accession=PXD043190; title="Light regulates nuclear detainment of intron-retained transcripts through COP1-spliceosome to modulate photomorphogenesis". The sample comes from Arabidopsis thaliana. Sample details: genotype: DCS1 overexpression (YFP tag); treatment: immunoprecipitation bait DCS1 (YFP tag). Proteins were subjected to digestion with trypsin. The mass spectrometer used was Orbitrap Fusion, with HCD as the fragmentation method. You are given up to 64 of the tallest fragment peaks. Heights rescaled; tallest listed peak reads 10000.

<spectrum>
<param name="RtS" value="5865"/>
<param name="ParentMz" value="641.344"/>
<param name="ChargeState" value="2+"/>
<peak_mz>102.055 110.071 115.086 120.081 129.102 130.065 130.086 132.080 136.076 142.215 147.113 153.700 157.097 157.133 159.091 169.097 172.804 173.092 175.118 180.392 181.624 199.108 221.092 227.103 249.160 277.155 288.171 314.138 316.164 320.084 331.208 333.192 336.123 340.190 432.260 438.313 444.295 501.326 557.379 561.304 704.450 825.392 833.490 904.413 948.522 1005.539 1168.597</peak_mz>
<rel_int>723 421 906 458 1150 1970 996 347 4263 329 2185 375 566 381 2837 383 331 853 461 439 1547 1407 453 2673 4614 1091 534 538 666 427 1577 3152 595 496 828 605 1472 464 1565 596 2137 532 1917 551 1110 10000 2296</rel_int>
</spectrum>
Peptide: LYGDEFLLGVR
Certainty: very strong
Modifications: none | Formula: C60H92N14O17 | Matched intensity: 58% | Observed mass: 1280.673 Da | Specificity: one end was not made by the enzyme | Order not fixed by the main ion series: G9-V10
Ions assigned: imm. E (102.06), imm. F (120.08), int. GV-CO (129.10), imm. Y (136.08), int. GV (157.10), y1 (175.12), int. YG (221.09), a2 (249.16), b2 (277.16), b3-H2O (316.16), y3 (331.21), int. YGD (336.12), y4 (444.30), y5 (557.38), y6 (704.45), y7 (833.49), y8 (948.52), y9 (1005.54), y10 (1168.60)